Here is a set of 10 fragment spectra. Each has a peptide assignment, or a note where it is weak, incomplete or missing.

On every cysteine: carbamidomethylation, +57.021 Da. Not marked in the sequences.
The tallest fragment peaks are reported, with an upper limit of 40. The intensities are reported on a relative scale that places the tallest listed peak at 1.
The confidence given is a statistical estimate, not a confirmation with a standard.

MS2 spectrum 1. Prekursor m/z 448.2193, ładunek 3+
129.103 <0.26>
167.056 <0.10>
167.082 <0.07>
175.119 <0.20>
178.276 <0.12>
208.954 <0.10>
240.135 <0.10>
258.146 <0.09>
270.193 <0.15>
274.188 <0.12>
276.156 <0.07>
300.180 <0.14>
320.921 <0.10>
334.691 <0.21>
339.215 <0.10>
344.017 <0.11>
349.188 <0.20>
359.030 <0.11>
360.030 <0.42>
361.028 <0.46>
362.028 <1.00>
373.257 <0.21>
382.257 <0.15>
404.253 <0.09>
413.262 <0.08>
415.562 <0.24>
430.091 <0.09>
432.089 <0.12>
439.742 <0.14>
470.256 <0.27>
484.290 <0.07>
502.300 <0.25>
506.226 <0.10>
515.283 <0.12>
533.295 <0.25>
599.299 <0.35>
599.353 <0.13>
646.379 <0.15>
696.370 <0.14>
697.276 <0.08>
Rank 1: RLS(+79.97)MEIEKEK 0.99
Interpreted peaks: 276.156 y2 | 404.253 y3 | 533.295 y4 | 646.379 y5 | 270.193 b2 | 697.276 b5 | 129.103 y1-H2O | 258.146 y2-H2O | 515.283 y4-H2O | 339.215 b3-H3PO4 | 470.256 b4-H3PO4 | 599.299 b5-H3PO4 | 415.562 precursor-H3PO4+++

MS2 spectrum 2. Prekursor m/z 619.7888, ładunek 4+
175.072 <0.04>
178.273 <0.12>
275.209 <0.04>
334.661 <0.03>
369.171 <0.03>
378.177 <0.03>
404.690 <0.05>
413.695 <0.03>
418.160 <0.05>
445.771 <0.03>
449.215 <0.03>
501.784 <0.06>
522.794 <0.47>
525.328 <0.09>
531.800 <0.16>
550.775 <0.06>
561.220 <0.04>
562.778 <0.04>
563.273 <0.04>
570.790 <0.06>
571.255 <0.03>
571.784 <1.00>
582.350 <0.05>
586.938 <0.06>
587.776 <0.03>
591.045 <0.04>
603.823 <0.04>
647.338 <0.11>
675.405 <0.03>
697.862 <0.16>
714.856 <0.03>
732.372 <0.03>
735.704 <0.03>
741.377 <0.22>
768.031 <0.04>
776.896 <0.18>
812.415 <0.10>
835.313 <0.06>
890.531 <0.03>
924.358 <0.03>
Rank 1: SSGRNS(+79.97)PSAASTSSNDSKAETVKK 0.85; else SS(+79.97)GRNSPSAASTSSNDSKAETVKK 0.05; else S(+79.97)SGRNSPSAASTSSNDSKAETVKK 0.05
Interpreted peaks under the best match: 275.209 y2 | 675.405 y6 | 890.531 y8 | 445.771 y8++ | 603.823 y11++ | 647.338 y12++ | 697.862 y13++ | 741.377 y14++ | 776.896 y15++ | 812.415 y16++ | 768.031 y22+++ | 175.072 b2 | 924.358 b9 | 732.372 y14-H2O++ | 571.255 b6-H3PO4 | 334.661 b7-H3PO4++ | 835.313 b8-H2O | 378.177 b8-H3PO4++ | 418.160 b8-H2O++ | 413.695 b9-H3PO4++ | 449.215 b10-H3PO4++

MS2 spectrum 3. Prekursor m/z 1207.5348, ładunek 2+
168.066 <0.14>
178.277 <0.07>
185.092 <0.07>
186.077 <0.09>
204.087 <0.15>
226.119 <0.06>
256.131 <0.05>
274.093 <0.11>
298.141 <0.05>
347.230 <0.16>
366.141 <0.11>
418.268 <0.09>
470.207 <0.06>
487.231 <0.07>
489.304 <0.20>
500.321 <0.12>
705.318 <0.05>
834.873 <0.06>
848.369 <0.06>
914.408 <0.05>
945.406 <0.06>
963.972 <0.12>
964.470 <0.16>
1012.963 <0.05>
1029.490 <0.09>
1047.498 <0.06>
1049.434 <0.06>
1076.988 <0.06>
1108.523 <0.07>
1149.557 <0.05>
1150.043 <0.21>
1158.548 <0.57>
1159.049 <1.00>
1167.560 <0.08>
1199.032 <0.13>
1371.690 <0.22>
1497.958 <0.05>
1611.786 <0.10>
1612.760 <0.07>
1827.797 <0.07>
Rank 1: none found

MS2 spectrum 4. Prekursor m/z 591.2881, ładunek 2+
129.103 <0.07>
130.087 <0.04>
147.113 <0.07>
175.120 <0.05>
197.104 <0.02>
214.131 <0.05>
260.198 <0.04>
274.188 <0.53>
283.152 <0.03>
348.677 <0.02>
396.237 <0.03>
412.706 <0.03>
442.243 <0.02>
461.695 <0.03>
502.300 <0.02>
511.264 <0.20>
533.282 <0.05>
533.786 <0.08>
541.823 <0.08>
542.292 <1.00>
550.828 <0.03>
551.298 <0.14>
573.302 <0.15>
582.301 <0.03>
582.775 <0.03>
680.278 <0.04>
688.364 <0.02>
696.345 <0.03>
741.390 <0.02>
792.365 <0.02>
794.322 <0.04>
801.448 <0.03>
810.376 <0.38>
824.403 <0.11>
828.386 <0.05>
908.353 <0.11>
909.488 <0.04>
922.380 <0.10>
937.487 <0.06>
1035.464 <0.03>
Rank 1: not identified

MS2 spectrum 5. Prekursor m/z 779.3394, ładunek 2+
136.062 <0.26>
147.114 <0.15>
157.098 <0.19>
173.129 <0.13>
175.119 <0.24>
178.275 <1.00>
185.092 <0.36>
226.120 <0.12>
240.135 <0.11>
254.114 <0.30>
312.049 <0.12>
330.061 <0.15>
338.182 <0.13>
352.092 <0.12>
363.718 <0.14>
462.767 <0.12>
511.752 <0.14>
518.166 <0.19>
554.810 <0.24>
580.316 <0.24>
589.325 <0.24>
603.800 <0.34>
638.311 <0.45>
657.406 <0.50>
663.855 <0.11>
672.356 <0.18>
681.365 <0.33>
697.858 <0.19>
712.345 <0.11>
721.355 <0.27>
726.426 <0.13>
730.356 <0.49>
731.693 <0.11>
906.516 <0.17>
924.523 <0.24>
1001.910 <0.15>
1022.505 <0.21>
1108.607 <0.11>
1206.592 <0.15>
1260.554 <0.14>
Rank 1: not identified

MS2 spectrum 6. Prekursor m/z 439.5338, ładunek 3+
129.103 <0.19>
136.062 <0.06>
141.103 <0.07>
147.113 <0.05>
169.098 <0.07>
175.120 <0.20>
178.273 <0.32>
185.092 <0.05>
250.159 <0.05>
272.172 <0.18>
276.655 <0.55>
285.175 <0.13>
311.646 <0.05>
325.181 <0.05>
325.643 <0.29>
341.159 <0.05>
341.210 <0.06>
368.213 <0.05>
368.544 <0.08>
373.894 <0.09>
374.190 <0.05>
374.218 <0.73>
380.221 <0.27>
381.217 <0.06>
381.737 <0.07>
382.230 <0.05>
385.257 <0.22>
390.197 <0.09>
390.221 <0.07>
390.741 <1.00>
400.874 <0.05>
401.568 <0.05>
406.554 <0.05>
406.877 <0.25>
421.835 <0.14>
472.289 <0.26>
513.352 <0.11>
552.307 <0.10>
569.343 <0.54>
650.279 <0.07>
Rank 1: none found

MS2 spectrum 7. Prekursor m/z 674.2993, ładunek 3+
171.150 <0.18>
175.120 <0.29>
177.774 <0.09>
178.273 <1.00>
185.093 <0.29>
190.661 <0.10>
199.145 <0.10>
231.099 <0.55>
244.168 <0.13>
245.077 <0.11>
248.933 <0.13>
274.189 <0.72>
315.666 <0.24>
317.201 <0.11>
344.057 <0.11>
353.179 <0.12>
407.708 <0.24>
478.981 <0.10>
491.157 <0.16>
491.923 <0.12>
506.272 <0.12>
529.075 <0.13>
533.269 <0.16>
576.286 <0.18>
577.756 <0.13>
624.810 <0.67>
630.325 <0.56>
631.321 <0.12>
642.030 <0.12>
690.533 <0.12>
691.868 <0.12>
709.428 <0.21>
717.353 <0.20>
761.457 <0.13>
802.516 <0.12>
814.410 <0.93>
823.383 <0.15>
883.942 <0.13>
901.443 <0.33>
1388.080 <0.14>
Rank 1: TELPS(+79.97)PESAQSPSPSGDVR 0.80; else TELPSPES(+79.97)AQSPSPSGDVR 0.15
Interpreted peaks under the best match: 175.120 y1 | 274.189 y2 | 533.269 y5 | 630.325 y6 | 315.666 y6++ | 717.353 y7 | 814.410 y8 | 407.708 y8++ | 901.443 y9 | 231.099 b2 | 823.383 b8-H3PO4 | 185.093 int. SP | 491.157 int. PS(+79.97)PE | 631.321 y6 iso1

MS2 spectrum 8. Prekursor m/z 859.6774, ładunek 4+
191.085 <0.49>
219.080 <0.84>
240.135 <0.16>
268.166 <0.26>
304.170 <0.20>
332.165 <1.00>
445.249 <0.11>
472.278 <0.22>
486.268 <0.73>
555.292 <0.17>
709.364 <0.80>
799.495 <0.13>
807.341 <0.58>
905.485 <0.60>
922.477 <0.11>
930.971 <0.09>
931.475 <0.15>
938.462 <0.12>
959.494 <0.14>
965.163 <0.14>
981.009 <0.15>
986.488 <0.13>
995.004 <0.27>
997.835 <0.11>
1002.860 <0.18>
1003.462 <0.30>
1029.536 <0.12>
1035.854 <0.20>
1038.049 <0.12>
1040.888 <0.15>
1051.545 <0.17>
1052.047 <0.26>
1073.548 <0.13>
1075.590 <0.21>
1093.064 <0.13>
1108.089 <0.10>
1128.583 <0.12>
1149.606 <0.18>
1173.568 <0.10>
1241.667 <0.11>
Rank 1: not identified

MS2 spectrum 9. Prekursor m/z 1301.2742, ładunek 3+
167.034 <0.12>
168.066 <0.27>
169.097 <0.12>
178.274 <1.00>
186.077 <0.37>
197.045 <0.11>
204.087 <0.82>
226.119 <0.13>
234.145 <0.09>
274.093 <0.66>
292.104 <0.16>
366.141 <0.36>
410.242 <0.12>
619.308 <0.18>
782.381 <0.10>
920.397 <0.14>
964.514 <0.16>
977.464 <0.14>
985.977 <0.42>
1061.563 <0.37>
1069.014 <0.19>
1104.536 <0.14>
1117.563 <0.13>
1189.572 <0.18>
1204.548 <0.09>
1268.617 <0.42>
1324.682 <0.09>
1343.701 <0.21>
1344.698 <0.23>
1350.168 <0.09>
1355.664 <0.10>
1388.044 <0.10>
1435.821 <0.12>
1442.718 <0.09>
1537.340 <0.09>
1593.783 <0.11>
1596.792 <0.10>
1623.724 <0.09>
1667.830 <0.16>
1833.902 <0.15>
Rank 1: not identified

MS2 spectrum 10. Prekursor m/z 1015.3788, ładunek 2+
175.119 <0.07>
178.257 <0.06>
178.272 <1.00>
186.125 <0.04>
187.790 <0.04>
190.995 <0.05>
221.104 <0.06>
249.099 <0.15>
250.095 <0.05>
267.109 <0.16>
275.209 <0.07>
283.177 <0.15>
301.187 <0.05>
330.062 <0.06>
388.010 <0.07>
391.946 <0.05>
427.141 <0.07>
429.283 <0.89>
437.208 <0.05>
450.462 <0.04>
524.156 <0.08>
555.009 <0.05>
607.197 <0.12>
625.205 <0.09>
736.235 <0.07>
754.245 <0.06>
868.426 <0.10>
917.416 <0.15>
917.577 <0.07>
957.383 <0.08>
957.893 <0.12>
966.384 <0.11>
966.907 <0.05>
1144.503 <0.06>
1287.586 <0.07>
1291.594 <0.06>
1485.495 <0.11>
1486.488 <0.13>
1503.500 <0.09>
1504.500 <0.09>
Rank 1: none found

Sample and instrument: Species in the dataset: Saccharomyces cerevisiae and Homo sapiens. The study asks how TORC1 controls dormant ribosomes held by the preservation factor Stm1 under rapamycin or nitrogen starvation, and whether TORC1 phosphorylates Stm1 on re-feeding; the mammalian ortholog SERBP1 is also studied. Source instrument: Orbitrap Fusion Lumos.